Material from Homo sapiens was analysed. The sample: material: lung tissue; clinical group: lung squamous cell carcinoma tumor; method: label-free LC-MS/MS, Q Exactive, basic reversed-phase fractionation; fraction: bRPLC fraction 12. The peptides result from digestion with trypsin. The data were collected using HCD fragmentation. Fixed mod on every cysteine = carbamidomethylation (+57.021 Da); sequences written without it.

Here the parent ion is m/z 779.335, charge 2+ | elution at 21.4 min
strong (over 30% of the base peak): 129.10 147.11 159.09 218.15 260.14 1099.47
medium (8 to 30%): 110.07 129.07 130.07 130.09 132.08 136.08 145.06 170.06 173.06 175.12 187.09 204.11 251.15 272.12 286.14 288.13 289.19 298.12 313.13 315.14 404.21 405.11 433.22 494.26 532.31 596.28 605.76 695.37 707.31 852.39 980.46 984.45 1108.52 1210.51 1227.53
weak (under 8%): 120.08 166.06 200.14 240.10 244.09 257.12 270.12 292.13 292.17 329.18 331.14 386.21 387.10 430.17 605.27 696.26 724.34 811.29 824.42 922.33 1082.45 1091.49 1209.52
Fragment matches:
mz,ion
159.09,imm. W
129.10,y1-H2O
147.11,y1
218.15,y2
1099.47,y9
136.08,imm. Y
130.09,y1-NH3
404.21,y4
605.76,y10-NH3++
1210.51,y10-NH3
289.19,y3
984.45,y8
695.37,y6
532.31,y5
313.13,b2-H2O
707.31,y11++
1227.53,y10
405.11,int(DCE)
145.06,b1
824.42,y7
430.17,int(WQD)
386.21,y4-H2O
387.10,int(DCE-H2O)
200.14,y2-H2O
331.14,b2
292.17,int(YK)
1082.45,y9-NH3
244.09,int(QD)
1209.52,y10-H2O
Likeliest peptide: (carb)-TWQDCEYKDAAK
Probability: 99%
Modified residues: carbamylation on the N-terminus
Calculated monoisotopic mass: 1556.6566 Da
Protein: Kininogen-1 (KNG1, P01042)
Precursor neutral mass: 1556.655 Da
Order not fixed by the main ion series: none